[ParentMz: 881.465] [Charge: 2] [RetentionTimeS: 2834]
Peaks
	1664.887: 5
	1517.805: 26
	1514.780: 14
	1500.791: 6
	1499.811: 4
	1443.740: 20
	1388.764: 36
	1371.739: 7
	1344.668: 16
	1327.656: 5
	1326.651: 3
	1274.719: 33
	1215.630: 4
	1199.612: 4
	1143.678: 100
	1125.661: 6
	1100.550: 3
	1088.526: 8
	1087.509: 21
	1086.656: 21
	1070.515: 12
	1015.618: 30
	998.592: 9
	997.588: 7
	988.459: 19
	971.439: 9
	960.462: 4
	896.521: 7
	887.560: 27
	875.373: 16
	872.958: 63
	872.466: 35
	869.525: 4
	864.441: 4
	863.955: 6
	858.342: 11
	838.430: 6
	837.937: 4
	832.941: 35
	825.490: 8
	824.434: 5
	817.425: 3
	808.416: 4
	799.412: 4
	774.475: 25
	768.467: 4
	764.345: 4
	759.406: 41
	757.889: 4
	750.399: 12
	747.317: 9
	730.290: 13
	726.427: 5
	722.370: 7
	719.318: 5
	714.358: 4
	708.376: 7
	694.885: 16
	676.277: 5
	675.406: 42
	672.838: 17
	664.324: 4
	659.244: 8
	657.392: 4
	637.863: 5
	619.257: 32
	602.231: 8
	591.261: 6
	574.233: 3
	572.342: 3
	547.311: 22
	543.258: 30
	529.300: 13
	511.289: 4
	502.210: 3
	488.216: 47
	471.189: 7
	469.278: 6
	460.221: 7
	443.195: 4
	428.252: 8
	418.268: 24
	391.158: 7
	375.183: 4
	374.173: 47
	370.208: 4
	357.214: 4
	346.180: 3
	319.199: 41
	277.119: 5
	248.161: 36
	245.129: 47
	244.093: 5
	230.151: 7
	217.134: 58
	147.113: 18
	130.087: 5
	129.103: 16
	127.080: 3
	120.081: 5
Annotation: 147.113 y1, 248.161 y2, 319.199 y3, 418.268 y4, 547.311 y5, 675.406 y6, 774.475 y7, 887.560 y8, 1015.618 y9, 1086.656 y10, 1143.678 y11, 572.342 y11²⁺, 1274.719 y12, 637.863 y12²⁺, 1388.764 y13, 694.885 y13²⁺, 1517.805 y14, 759.406 y14²⁺, 1664.887 y15, 832.941 y15²⁺, 245.129 b2, 374.173 b3, 488.216 b4, 619.257 b5, 676.277 b6, 747.317 b7, 875.373 b8, 988.459 b9, 1215.630 b11, 1344.668 b12, 672.838 b12²⁺, 1443.740 b13, 722.370 b13²⁺, 1514.780 b14, 757.889 b14²⁺, 808.416 b15²⁺, 129.103 y1-H2O, 130.087 y1-NH3, 230.151 y2-H2O, 529.300 y5-H2O, 657.392 y6-H2O, 998.592 y9-NH3, 1125.661 y11-H2O, 1371.739 y13-NH3, 1500.791 y14-NH3, 750.399 y14-H2O²⁺, 824.434 y15-NH3²⁺, 471.189 b4-NH3, 602.231 b5-NH3, 730.290 b7-NH3, 858.342 b8-NH3, 971.439 b9-NH3, 1326.651 b12-H2O, 664.324 b12-NH3²⁺, 799.412 b15-H2O²⁺, 217.134 a2, 346.180 a3, 460.221 a4, 591.261 a5, 719.318 a7, 960.462 a9, 872.466 prec-H2O²⁺, 872.958 prec-NH3²⁺, 244.093 internal EN, 277.119 internal FE, 357.214 internal VKE, 370.208 internal GAQL, 428.252 internal KEVA, 120.081 imm. F, 1327.656 b12-H2O isotope
Sequence: PFENMGAQLVKEVATK (confident, 99%)
Intensity explained: 86%
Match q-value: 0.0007
Source protein: Chaperonin GroEL (groEL, A0A1M6E6S5)
Order taken from the database: none

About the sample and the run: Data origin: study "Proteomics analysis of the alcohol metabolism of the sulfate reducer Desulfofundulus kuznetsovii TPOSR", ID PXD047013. The sample material stems from Desulfofundulus sp. TPOSR. Experimental condition: strain: TPOSR (DSM 110707); genome: GCF_011393055.1; material: cells; treatment: lactate (20 mM) as electron donor; time: mid-exponential phase. Peptides were produced with trypsin as the protease. MS/MS on Orbitrap Exploris 480, fragmentation by HCD.